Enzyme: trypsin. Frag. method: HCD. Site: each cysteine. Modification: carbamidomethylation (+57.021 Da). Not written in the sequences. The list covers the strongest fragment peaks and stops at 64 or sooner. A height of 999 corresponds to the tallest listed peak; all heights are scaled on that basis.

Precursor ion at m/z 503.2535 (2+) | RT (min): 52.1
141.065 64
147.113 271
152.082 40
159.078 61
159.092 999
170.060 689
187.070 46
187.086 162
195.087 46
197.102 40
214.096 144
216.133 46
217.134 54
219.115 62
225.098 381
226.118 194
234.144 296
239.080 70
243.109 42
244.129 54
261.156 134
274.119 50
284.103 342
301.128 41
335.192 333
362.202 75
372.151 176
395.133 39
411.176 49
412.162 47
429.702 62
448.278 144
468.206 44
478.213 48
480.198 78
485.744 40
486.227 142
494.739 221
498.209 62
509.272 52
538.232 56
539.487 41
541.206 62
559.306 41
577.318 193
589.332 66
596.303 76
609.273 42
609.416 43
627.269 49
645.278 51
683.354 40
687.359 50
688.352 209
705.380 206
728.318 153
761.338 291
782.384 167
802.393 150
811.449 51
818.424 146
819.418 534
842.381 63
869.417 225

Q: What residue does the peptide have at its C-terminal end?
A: K (lysine).

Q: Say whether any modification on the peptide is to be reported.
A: None to report.

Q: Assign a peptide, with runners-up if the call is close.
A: WNQEITSK
Confidence: confident, 99%

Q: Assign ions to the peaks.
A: 159.092 (imm. W) | 819.418 (y7) | 284.103 (b2-NH3) | 335.192 (y3) | 234.144 (y2) | 147.113 (y1) | 494.739 (precursor-NH3²⁺) | 688.352 (y6-NH3) | 705.380 (y6) | 577.318 (y5) | 372.151 (internal-NQE) | 802.393 (y7-NH3) | 448.278 (y4) | 541.206 (b4-NH3) | 687.359 (y6-H2O) | 411.176 (b3-H2O) | 412.162 (b3-NH3) | 216.133 (y2-H2O) | 243.109 (internal-NQ) | 559.306 (y5-H2O) | 301.128 (b2)

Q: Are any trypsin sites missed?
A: Missed sites: 0.

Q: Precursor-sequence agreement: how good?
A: Error in ppm: -0.3 (calculated m/z 503.2536).

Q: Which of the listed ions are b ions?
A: b2.